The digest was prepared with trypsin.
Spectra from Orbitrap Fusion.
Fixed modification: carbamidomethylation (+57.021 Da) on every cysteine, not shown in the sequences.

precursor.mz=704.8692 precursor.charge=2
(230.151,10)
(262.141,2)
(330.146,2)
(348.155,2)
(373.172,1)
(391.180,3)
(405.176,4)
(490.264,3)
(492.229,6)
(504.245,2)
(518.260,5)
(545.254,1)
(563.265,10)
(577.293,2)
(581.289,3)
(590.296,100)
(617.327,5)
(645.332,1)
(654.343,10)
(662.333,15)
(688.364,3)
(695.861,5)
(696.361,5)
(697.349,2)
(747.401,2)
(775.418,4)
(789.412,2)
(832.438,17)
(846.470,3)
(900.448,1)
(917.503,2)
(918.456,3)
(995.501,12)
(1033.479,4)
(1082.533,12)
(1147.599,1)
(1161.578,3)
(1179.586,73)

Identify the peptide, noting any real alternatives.
TKPSYGIVATEDK
Conf.: 0.99

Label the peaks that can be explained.
230.15 is b2 | 262.14 is y2 | 330.15 is int PSY-H2O | 348.16 is int PSY | 373.17 is y3-H2O | 391.18 is y3 | 405.18 is int PSYG | 492.23 is y4 | 518.26 is int PSYGI | 545.25 is y5-H2O | 563.27 is y5 | 577.29 is b5 | 581.29 is y11-H2O(2+) | 590.30 is y11(2+) | 617.33 is int PSYGIV | 645.33 is y12-H2O(2+) | 654.34 is y12(2+) | 662.33 is y6 | 695.86 is parent-H2O(2+) | 696.36 is parent-NH3(2+) | 747.40 is b7 | 775.42 is y7 | 832.44 is y8 | 846.47 is b8 | 917.50 is b9 | 995.50 is y9 | 1082.53 is y10 | 1147.60 is b11 | 1161.58 is y11-H2O | 1179.59 is y11

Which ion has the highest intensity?
The identity of the m/z 590.296 peak is y11(2+): the last 11 residues (PSYGIVATEDK), charge 2+.

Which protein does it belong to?
Pimeloyl-ACP methyl ester carboxylesterase (SAMN02927916_2309, A0ABY0LQB5, Flavobacterium anhuiense), residues 200 to 212 (other genes whose proteins hold it: 2).

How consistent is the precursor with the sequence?
Taking 704.8696 as the calculated m/z, the error equals -0.5 ppm.

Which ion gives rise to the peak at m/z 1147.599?
The signal at m/z 1147.599 is annotated b11: the first 11 residues (TKPSYGIVATE), charge 1+.